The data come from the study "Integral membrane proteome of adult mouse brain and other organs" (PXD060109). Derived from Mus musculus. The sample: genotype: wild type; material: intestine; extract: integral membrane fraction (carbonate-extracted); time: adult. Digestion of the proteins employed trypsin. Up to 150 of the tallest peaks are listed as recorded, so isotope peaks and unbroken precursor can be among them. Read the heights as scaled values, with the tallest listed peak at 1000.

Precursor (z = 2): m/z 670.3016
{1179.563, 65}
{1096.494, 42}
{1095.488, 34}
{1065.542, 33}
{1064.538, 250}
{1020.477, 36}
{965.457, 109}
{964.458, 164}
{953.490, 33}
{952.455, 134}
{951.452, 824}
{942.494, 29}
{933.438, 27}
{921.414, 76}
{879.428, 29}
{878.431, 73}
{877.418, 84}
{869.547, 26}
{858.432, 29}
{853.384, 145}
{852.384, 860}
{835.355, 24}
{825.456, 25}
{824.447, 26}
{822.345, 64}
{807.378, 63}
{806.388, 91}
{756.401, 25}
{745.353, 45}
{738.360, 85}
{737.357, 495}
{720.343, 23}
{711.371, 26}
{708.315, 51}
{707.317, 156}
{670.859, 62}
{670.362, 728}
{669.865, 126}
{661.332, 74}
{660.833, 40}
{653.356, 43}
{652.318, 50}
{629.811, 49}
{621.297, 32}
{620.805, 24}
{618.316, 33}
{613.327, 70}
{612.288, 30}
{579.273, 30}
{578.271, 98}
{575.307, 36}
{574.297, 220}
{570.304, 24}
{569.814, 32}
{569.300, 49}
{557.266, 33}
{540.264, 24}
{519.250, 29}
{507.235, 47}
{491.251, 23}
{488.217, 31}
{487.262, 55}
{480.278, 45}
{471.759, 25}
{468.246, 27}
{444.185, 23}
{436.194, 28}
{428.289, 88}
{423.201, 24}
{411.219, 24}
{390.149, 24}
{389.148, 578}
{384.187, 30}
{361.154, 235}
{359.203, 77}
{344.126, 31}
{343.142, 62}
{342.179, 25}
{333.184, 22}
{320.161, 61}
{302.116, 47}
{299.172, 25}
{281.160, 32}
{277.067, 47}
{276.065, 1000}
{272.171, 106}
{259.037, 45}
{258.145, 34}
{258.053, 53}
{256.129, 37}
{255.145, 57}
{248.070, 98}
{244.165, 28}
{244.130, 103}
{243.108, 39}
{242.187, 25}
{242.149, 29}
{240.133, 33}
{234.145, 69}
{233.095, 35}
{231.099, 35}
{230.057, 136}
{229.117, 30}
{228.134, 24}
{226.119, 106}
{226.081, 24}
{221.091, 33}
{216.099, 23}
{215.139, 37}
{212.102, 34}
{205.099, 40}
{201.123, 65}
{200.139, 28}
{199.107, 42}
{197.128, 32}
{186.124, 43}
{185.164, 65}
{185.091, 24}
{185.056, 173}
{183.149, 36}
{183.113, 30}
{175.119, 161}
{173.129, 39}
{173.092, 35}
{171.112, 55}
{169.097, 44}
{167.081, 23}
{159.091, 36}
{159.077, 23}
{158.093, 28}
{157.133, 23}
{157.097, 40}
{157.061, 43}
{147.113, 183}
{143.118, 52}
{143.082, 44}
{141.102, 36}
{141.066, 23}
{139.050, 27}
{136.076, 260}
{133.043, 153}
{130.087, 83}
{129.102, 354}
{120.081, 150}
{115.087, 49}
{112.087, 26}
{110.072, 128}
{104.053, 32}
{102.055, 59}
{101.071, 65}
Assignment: C(cam)DIVDYSQSPR
Assignment confidence: confident, 99%
Modified residues: carbamidomethylation on C1
Calculated monoisotopic mass: 1338.5874 Da
Precursor error: +0.9 ppm
Backbone bonds with an ion: 10 of 10
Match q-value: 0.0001
Source protein: Very long chain fatty acid elongase 7 (Elovl7, Q9D2Y9)
Protein positions: 99-109
Protein's organism: Mus musculus
Neutral mass: 1338.589 Da
Residues the ladder does not order: none
Labelled peaks: 101.071 -> imm. Q | 112.087 -> imm. R-NH3 | 133.043 -> a1 | 136.076 -> imm. Y | 157.097 -> internal SP-CO | 158.093 -> y1-NH3 | 167.081 -> internal SP-H2O | 175.119 -> y1 | 185.091 -> internal SP | 201.123 -> internal DI-CO | 216.099 -> internal SQ | 229.117 -> internal DI | 248.070 -> a2 | 255.145 -> y2-NH3 | 258.053 -> b2-H2O | 272.171 -> y2 | 276.065 -> b2 | 277.067 -> b2 iso1 | 342.179 -> y3-NH3 | 359.203 -> y3 | 361.154 -> a3 | 389.148 -> b3 | 390.149 -> b3 iso1 | 487.262 -> y4 | 488.217 -> b4 | 491.251 -> internal IVDY | 557.266 -> y5-NH3 | 574.297 -> y5 | 737.357 -> y6 | 738.360 -> y6 iso1 | 835.355 -> y7-NH3 | 852.384 -> y7 | 853.384 -> y7 iso1 | 933.438 -> y8-H2O | 951.452 -> y8 | 952.455 -> y8 iso1 | 1064.538 -> y9 | 1065.542 -> y9 iso1 | 1179.563 -> y10
Looks chimeric with: AATMSAVEAATC(cam)R [z=2] - 143.082 -> b2 | 244.130 -> b3 | 436.194 -> y3 | 507.235 -> y4 | 578.271 -> y5 | 707.317 -> y6 | 806.388 -> y7 | 877.418 -> y8 | 964.458 -> y9 | 1095.488 -> y10